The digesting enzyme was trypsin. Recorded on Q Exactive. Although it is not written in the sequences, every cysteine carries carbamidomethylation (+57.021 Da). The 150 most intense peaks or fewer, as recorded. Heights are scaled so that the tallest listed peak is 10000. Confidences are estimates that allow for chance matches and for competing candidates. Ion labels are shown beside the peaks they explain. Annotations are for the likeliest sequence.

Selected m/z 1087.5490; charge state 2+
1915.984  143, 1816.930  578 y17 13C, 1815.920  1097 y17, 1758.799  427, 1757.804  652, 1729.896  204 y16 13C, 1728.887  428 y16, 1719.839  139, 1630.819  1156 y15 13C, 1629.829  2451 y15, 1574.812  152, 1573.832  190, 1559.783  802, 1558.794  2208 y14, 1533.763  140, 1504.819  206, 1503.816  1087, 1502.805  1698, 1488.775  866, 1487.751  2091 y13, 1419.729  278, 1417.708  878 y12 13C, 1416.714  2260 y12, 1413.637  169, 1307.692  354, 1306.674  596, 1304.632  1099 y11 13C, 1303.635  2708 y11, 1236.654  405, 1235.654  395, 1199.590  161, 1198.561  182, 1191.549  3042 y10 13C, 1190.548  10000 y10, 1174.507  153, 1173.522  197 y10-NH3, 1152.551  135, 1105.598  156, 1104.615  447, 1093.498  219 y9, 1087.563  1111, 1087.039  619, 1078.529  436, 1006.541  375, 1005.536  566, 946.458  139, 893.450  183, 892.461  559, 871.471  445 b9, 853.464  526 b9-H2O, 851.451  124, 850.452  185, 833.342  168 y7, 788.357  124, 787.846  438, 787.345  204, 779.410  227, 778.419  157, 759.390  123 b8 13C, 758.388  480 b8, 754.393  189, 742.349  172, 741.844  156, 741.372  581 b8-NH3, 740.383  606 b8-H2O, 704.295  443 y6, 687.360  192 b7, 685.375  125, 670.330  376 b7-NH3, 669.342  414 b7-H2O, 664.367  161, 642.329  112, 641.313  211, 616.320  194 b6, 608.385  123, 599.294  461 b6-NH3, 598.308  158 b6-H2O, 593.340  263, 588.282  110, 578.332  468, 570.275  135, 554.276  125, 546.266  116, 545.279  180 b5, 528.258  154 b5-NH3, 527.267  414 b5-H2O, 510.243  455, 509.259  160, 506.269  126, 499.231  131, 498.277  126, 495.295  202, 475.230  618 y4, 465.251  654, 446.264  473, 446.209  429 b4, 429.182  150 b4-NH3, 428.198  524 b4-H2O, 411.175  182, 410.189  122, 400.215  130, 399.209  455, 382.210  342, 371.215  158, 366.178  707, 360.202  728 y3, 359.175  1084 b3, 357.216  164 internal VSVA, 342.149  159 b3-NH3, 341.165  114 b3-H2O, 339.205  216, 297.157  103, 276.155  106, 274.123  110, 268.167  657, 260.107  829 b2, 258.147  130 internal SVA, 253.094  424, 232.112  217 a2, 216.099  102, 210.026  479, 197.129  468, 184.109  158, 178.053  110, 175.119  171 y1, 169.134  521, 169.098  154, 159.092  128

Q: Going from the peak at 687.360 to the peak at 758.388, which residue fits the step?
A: Delta = 71.028; match: alanine (A) (residue mass 71.037).

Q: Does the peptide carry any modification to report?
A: No, none.

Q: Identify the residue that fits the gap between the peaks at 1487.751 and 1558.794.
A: That is a gap of 71.043, so it matches alanine (A) (residue mass 71.037).

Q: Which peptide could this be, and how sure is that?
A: QMVSVAAALIPFLENDDANR (prob. 0.99)

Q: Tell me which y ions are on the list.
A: y1, y3, y4, y6, y7, y9, y10, y11, y12, y13, y14, y15, y16 and y17.

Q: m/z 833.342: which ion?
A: You are looking at y7 at m/z 833.342, which corresponds to the last 7 residues (ENDDANR), charge 1+.